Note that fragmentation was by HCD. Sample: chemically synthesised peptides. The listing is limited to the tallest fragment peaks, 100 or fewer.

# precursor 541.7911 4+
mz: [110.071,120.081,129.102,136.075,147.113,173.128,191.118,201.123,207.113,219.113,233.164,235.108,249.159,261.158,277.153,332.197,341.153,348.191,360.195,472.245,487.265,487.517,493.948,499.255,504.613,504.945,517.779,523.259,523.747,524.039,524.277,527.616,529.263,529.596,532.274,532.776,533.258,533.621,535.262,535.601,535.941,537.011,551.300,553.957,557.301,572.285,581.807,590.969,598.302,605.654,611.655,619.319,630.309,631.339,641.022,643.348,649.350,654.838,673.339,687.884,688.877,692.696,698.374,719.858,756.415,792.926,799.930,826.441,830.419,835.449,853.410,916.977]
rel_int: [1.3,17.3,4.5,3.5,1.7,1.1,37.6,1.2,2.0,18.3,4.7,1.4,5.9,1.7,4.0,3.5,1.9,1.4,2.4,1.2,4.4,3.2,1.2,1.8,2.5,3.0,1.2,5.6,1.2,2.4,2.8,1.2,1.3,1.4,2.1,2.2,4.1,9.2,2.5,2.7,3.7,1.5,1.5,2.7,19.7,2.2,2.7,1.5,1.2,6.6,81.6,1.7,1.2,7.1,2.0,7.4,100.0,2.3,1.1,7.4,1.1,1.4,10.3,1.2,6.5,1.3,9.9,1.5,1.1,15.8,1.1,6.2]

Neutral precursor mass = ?
2163.135 Da, calculated as (m/z − 1.00728) × 4.

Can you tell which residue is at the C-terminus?
Lysine (K).

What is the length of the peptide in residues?
19 residues in total.

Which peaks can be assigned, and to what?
{"immonium H": 110.071, "immonium F": 120.081, "y1-H2O": 129.102, "immonium Y": 136.075, "y1": 147.113, "a2": 191.118, "internal YA-CO": 207.113, "b2": 219.113, "internal YA": 235.108, "internal IY-CO": 249.159, "y3": 261.158, "internal IY": 277.153, "b3": 332.197, "internal IYA": 348.191, "y17⁴⁺": 487.265, "y17⁴⁺ M+1": 487.517, "y13³⁺": 504.613, "y13³⁺ M+1": 504.945, "y9²⁺": 517.779, "y14³⁺": 533.621, "y15³⁺": 557.301, "y10²⁺": 581.807, "y16³⁺": 611.655, "y11²⁺": 631.339, "y17³⁺": 649.350, "y12²⁺": 687.884, "y18³⁺": 698.374, "y13²⁺": 756.415, "y14²⁺": 799.930, "y15-H2O²⁺": 826.441, "y15²⁺": 835.449, "y16²⁺": 916.977}

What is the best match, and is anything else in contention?
AFIYASHIVQHERIHTGGK - 0.99